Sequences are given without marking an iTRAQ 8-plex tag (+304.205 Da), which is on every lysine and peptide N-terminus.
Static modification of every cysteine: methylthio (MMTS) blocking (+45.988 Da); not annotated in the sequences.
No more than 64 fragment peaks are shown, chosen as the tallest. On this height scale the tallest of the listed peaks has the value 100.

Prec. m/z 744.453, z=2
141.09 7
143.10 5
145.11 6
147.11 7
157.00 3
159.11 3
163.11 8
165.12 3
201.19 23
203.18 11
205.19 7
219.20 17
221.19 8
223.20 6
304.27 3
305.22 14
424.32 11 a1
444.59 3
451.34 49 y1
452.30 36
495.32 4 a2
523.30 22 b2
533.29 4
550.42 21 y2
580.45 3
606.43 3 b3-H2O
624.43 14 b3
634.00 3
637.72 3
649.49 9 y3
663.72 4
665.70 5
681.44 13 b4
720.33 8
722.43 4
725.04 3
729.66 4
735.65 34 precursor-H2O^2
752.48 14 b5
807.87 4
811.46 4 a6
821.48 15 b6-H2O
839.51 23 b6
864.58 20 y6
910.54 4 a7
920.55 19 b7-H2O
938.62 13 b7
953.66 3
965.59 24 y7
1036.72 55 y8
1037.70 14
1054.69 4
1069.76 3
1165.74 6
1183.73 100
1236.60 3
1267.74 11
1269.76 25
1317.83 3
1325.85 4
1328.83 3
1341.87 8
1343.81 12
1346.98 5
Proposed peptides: {"FATGASVVK": 0.99}
Formula: C54[13C]14H114N16[15N]2O18 | Intensity explained: 47% | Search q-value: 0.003 | Observed mass: 1486.891 Da | Order not fixed by the main ion series: none

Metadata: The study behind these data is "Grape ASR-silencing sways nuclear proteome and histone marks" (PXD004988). Sample organism: Vitis vinifera. Sample conditions: strain: 41B embryogenic cell line; material: nuclei of embryogenic suspension cells; medium: half-strength MS medium with glycerol, maltose and naphthoxyacetic acid; extract: NaCl fraction (nucleosolic proteins); itraq mix: wild type (4 channels) and VvMSA-RNAi (4 channels). Digestion: trypsin. Mass spectrometer: LTQ Orbitrap Velos. Fragments were measured at unit resolution, so match them within 0.5 m/z.